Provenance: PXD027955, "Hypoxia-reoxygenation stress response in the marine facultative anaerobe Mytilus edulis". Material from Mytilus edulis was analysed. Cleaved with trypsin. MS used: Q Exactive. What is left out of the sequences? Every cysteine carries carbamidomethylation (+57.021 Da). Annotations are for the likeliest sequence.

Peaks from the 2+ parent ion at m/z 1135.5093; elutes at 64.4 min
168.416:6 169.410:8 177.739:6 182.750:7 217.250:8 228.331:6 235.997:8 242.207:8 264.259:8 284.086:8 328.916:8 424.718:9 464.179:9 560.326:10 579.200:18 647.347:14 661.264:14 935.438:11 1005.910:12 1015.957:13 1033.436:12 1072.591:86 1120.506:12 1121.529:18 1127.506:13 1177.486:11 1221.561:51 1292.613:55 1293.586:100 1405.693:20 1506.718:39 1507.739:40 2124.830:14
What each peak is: y4 (560.326), y5 +S (647.347), y7 +QC (935.438), y9 +NA (1120.506), y10 +T (1221.561), y11 +A (1292.613), y12 +L (1405.693), y13 +T (1506.718), b4 (464.179), b5 +D (579.200), b18 2+ (1005.910)
Candidates, best first: {"YGQDDGQTLATNAQCSHYLK": "high, 99%"}
Modifications: only the fixed ones
Chemical formula: C95H144N28O35S
Precursor mass error: -1.3 ppm
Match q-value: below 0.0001
Observed mass: 2269.004 Da
Order not shown by the fragments: Y1-D4, G6-Q7, N12-A13, Q14-C15, H17-Y18, L19-K20